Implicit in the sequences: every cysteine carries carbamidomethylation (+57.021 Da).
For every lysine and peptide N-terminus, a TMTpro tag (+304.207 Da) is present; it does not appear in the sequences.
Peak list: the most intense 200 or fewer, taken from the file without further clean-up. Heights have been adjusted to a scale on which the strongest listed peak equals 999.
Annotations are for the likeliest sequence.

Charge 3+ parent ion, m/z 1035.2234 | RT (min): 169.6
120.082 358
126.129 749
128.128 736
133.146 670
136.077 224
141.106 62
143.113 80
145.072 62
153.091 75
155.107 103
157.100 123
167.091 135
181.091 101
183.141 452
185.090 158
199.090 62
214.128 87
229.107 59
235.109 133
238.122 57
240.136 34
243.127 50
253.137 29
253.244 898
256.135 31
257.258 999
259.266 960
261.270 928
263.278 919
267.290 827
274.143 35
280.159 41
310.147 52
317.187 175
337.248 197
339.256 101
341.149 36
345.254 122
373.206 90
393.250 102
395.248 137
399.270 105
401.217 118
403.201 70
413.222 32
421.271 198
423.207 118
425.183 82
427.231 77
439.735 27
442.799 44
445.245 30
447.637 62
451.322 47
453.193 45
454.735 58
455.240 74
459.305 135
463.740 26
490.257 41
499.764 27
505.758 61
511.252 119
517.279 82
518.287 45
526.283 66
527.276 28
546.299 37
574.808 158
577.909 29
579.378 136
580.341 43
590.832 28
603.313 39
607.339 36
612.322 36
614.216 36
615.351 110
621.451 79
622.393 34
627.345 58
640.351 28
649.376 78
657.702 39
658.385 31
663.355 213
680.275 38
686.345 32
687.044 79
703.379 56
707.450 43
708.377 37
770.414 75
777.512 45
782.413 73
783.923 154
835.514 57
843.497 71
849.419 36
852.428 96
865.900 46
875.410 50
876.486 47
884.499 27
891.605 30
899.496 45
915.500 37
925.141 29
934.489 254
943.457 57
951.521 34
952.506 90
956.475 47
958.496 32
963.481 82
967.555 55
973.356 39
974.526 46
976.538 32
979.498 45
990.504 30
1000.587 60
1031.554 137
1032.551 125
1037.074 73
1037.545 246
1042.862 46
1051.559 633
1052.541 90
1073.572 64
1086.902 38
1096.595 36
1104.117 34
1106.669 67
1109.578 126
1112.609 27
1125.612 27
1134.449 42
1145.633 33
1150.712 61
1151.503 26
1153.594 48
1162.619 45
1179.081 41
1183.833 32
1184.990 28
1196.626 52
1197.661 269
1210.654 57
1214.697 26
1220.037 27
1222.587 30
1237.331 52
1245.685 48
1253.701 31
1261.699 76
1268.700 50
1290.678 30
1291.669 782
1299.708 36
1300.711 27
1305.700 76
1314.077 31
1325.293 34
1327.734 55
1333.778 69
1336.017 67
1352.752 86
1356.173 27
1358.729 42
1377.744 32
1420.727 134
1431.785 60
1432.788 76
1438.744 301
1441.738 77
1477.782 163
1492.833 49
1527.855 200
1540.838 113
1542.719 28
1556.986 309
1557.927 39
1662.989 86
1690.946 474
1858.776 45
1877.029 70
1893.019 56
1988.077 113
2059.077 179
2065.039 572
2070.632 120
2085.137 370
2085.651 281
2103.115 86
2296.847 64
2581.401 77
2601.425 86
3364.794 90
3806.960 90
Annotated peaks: 451.322 (y1); 579.378 (y2); 1291.669 (y9); 1438.744 (y10); 952.506 (b7); 1051.559 (b8); 1261.699 (b10); 1420.727 (y10-H2O); 934.489 (b7-H2O); 1477.782 (b12-H2O); 120.082 (immonium F); 126.129 (tag reporter); 128.128 (tag reporter); 133.146 (tag reporter)
Candidate peptides:
1) GIGMGMTVPISFAVFPNEDGSLQK (0.90)
PTMs: only the fixed ones; Formula: C127[13C]14H225N29[15N]4O40S2; Error: +3.4 ppm; Explained intensity: 20%; Bond coverage: 7 of 23; Measured neutral mass: 3102.648 Da

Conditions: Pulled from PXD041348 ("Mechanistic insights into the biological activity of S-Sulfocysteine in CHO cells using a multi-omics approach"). Sample source (organism): Cricetulus griseus. Experimental condition: run type: fraction series; strain: CHO-K1 GS; material: cells; extract: tryptic peptides, high pH reversed-phase fraction; fraction: fraction 4. The digesting enzyme was trypsin. The measurements were made on timsTOF Pro.